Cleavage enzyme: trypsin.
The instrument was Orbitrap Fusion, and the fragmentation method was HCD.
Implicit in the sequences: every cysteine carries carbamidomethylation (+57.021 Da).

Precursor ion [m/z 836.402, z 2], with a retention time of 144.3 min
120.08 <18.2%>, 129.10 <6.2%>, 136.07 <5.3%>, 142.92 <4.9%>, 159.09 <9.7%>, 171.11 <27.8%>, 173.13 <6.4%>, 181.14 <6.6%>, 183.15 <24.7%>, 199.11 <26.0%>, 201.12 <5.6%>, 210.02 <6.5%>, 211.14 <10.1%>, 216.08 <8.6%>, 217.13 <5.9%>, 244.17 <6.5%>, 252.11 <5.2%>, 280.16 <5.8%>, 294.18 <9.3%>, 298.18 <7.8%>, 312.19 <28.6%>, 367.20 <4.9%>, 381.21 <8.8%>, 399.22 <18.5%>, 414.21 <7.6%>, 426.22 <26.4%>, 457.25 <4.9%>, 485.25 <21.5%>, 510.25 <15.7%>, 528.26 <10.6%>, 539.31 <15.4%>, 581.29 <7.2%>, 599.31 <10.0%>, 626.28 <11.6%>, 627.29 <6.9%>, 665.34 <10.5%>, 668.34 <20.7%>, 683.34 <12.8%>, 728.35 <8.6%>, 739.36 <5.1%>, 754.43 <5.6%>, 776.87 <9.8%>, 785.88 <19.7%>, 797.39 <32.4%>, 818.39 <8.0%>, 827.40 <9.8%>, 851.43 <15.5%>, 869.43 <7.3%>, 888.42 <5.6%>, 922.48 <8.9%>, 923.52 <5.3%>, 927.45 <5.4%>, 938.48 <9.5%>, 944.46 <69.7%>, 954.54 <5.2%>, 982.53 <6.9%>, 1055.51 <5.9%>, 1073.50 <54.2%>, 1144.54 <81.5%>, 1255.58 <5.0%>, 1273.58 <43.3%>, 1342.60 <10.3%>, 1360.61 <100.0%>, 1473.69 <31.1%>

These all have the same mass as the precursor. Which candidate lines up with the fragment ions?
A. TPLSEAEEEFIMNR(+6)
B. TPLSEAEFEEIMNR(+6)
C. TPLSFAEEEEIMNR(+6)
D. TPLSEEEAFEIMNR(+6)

TPLSEAEFEEIMNR(+6), choice B.

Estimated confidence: near certain, 99%
Annotated peaks: 120.08: imm. F | 171.11: a2 | 173.13: internal-LS-CO | 181.14: y1 | 183.15: internal-PL-CO | 199.11: b2 | 201.12: internal-LS | 211.14: internal-PL | 294.18: b3-H2O | 298.18: internal-PLS | 312.19: b3 | 381.21: b4-H2O | 399.22: b4 | 426.22: y3 | 510.25: b5-H2O | 528.26: b5 | 539.31: y4 | 581.29: b6-H2O | 599.31: b6 | 668.34: y5 | 728.35: b7 | 776.87: y13-H2O²⁺ | 785.88: y13²⁺ | 797.39: y6 | 827.40: precursor-H2O²⁺ | 944.46: y7 | 1073.50: y8 | 1144.54: y9 | 1255.58: y10-H2O | 1273.58: y10 | 1342.60: y11-H2O | 1360.61: y11 | 1473.69: y12